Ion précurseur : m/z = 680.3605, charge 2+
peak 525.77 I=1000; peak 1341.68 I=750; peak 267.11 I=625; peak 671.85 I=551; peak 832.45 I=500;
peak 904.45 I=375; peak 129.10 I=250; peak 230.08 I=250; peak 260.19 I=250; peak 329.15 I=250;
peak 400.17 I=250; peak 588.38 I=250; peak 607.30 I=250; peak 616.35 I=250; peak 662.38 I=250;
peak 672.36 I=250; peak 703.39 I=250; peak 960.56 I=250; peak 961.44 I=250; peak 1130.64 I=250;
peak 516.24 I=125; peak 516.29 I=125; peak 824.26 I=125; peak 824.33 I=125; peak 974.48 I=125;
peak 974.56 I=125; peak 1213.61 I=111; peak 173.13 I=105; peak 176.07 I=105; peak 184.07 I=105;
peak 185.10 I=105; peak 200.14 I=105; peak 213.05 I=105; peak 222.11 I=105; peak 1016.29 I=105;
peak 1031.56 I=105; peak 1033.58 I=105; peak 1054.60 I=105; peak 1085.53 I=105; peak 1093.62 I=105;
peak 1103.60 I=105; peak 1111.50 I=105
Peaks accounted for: y5 (588.38), y6 (703.39), y7 (832.45), y9 (1031.56), y9^2 (516.29), y10 (1130.64), b2 (230.08), b3 (329.15), b4 (400.17), b11 (1213.61), b11^2 (607.30), y1-H2O (129.10), b2-NH3 (213.05), precursor-NH3^2 (671.85)
Sequence: DNVAKEDAEKIK [0.99]
Precursor error: +1.7 ppm | Bonds covered: 7 of 11 | Precursor neutral mass: 1358.706 Da | Residues the ladder does not order: D1-N2, A8-I11

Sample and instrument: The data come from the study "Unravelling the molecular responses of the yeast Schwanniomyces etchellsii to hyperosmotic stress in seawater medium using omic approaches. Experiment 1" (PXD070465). Recorded for this sample: organism: Schwanniomyces etchellsii; strain: CECT 11406; material: yeast cells. Enzyme used for proteolysis: trypsin. Instrument: TripleTOF 6600+.